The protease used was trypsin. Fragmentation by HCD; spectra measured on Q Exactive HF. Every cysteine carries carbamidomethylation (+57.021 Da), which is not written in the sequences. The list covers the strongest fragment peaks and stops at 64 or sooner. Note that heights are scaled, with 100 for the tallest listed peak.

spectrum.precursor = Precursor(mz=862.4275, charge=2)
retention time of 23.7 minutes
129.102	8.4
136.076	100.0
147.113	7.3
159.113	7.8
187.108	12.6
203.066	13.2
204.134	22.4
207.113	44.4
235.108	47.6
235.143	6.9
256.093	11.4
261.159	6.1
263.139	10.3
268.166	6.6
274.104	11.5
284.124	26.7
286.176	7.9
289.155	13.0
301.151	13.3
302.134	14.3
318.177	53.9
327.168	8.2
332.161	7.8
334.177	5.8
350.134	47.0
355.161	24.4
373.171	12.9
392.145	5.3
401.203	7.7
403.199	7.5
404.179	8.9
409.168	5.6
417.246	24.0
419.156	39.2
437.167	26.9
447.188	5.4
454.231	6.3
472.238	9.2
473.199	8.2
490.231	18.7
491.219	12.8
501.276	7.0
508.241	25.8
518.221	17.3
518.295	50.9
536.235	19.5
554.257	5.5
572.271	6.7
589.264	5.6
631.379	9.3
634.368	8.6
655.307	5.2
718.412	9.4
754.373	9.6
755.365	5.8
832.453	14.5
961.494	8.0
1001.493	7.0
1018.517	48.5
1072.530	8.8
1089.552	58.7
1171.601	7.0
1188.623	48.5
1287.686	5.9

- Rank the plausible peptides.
  YADSVVAGENSITVNGK (almost certain)

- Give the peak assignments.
  y1 at 147.113, y2 at 204.134, y3 at 318.177, y4 at 417.246, y5 at 518.295, y6 at 631.379, y7 at 718.412, y8 at 832.453, y9 at 961.494, y10 at 1018.517, y11 at 1089.552, y12 at 1188.623, y13 at 1287.686, b2 at 235.108, b3 at 350.134, b4 at 437.167, b5 at 536.235, y1-H2O at 129.102, y2-NH3 at 187.108, y3-NH3 at 301.151, y10-NH3 at 1001.493, y11-NH3 at 1072.530, y12-NH3 at 1171.601, b4-H2O at 419.156, b5-H2O at 518.221, a2 at 207.113, a5 at 508.241, internal-DS at 203.066, internal-ADS-H2O at 256.093, internal-SVV-H2O at 268.166, internal-ADS at 274.104, internal-DSV-H2O at 284.124, internal-SVV at 286.176, internal-DSV at 302.134, internal-ADSV at 373.171, internal-DSVV at 401.203, Imm-Y at 136.076